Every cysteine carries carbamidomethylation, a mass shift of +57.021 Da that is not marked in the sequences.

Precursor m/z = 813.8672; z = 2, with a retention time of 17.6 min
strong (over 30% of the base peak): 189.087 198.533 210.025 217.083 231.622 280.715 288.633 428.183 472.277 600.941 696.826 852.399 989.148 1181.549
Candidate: SETQTDINNYEQGK (prob. 0.60)
Fragment assignments: y7+ = 852.399, y10+ = 1181.549, b2+ = 217.083, y12-H2O++ = 696.826, b4-H2O+ = 428.183, a2+ = 189.087

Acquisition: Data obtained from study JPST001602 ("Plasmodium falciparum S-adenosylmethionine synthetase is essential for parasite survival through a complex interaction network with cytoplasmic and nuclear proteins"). The sample: organism: Plasmodium falciparum; strain: NF54; extract: streptavidin pull-down of biotinylated proteins; method: nanoLC-MS/MS Orbitrap Exploris 480 DDA positive mode. Enzyme: trypsin. Fragmentation was done with HCD.